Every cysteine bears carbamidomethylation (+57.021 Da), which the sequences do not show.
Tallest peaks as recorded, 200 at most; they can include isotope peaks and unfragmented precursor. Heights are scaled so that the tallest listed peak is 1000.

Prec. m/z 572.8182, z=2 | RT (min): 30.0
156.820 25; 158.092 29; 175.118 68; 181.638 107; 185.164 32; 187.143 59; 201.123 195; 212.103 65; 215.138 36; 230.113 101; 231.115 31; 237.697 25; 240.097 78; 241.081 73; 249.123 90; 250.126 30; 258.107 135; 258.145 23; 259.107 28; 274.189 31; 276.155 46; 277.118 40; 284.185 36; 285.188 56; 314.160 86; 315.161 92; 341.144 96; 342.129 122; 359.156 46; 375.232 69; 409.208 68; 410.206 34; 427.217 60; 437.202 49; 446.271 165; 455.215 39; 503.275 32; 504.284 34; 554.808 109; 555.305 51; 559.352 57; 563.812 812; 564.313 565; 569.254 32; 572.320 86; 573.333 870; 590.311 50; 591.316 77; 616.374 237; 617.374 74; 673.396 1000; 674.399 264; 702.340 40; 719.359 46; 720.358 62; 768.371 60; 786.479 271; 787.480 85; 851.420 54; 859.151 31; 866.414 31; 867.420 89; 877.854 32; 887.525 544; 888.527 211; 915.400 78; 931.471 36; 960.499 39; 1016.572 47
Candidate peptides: {"QETLGGLATVR": "99%"}
Molecular formula: C48H85N15O17
Mass error: -2.6 ppm
Explained intensity: 66%
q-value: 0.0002
Observed mass: 1143.622 Da
Peptide ends: one end was not made by the enzyme
Stretches of unproven order: none
Peaks accounted for:
158.092,y1-NH3
175.118,y1
187.143,internal TL-CO
201.123,internal TV
215.138,internal TL
230.113,a2
231.115,a2+i
240.097,b2-H2O
241.081,b2-NH3
258.107,b2
274.189,y2
341.144,b3-H2O
342.129,b3-NH3
359.156,b3
375.232,y3
446.271,y4
455.215,b4-NH3
559.352,y5
563.812,parent-H2O(2+)
564.313,parent-H2O(2+)+i
569.254,b6-NH3
616.374,y6
617.374,y6+i
673.396,y7
674.399,y7+i
786.479,y8
787.480,y8+i
887.525,y9
888.527,y9+i
1016.572,y10

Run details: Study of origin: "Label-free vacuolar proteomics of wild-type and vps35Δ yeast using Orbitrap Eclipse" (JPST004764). The sample was taken from Saccharomyces cerevisiae. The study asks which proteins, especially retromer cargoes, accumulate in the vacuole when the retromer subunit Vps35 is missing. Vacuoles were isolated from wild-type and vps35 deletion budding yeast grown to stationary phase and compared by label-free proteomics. Sample details: strain: BY4741; material: isolated vacuoles; genotype: wild type; time: stationary phase. The digesting enzyme was trypsin. Spectra from Orbitrap Eclipse, fragmentation method HCD.